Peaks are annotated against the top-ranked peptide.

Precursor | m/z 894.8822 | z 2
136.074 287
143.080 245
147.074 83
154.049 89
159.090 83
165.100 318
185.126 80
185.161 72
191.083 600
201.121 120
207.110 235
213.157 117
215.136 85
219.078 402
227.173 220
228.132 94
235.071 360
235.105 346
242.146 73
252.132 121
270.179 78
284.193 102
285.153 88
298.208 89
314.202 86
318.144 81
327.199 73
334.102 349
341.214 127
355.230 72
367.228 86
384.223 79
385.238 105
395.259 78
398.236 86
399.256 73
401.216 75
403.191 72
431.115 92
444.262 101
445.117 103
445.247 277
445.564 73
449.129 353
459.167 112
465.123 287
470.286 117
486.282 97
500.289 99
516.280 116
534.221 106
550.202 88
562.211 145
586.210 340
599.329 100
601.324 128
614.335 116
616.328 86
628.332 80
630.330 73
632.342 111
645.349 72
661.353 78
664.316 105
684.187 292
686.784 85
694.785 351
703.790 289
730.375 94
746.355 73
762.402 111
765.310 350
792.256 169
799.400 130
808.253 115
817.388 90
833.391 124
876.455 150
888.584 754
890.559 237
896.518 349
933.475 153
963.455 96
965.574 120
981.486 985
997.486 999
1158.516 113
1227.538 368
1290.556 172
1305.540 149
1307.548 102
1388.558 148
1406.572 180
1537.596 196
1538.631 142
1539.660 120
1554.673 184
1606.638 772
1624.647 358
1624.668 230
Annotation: 165.100: y1, 191.083: a2, 219.078: b2, 252.132: y2, 334.102: b3, 431.115: b4-H2O, 449.129: b4, 459.167: int DDLD, 534.221: a5, 562.211: b5, 694.785: b12-H2O++, 703.790: b12++, 792.256: b7, 997.486: y8, 1227.538: y10, 1305.540: b11, 1388.558: b12-H2O, 1406.572: b12, 1537.596: b13, 1606.638: b14-H2O, 1624.668: b14
Interpretation: SMDDLDDPRLM[Oxidation]TMSF-[Amidated]
Assignment confidence: near certain, 99%
Explained intensity: 35% | Bonds covered: 9 of 14 | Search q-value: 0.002 | Source protein: Neuropeptide-like protein 7 (nlp-7, Q19569) | Residues: 66-80 | Taxon: Caenorhabditis elegans | Neutral mass: 1787.750 Da | Order not shown by the fragments: S1-M2, P8-M11

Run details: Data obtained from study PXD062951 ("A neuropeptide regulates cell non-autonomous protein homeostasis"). This sample is of Caenorhabditis elegans origin. The study asks how activating the endoplasmic reticulum unfolded protein response in glia signals to peripheral tissues in C. elegans, and which neuropeptides are involved. Endogenous neuropeptides were profiled in day 2 adult worms from different strains, with ten replicates per strain, alongside genetic screens that pointed to FLP-17. Sample details: material: whole worms (adult hermaphrodites); time: day 2 of adulthood; medium: liquid culture with E. coli OP50; extract: methanol/water/acetic acid peptide extract, delipidated, size-excluded, C18 desalted. No protease step here; the peptides were measured undigested. Instrument | Q Exactive.